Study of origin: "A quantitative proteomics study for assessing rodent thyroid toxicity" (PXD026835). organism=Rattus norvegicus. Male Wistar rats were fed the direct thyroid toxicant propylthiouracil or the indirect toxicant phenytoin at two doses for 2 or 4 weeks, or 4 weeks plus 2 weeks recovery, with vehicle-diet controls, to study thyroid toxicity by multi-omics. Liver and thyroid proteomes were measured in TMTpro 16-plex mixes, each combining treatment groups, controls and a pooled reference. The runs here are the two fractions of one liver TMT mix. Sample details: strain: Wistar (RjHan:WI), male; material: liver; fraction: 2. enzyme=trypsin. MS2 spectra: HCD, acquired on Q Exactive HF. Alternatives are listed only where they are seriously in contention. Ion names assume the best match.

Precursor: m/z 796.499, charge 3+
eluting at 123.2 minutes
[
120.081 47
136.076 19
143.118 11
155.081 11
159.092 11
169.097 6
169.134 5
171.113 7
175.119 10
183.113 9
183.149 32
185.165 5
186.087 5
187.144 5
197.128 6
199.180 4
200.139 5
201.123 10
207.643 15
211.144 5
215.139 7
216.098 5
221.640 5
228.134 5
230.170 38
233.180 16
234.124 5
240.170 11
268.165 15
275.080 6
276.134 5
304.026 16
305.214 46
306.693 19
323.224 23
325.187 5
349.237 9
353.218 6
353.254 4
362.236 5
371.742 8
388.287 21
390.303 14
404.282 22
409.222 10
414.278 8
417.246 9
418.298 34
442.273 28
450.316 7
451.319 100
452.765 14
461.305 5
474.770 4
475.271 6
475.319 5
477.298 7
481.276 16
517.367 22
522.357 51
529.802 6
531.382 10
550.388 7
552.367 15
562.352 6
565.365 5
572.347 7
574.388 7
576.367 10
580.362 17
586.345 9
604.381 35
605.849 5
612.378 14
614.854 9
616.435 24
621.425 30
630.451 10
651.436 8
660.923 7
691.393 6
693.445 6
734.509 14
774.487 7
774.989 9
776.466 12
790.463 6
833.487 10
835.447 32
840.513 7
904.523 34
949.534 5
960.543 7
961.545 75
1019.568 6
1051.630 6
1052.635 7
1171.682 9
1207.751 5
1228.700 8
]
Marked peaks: 451.319 -> y1; 580.362 -> y2; 693.445 -> y3; 840.513 -> y4; 418.298 -> b1; 531.382 -> b2; 1207.751 -> b5; 604.381 -> b5++; 660.923 -> b6++; 774.487 -> b8++; 562.352 -> y2-H2O; 390.303 -> a1; 790.463 -> int(LK[+304.2071]ED); 120.081 -> imm F; 305.214 -> whole tag; 774.989 -> b8++ M+1
Candidate sequences:
1. [+304.2071]-ILK[+304.2071]EDILNFLEK[+304.2071]	almost certain, 99%
Elemental formula: C93[13C]21H190N18[15N]6O29; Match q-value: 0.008; Protein match: Dihydrolipoamide acetyltransferase component of pyruvate dehydrogenase complex (Dbt, F7EMY8); Residues: 200-211; Precursor neutral mass: 2386.475 Da; Residues the ladder does not order: K3-D5, L7-N8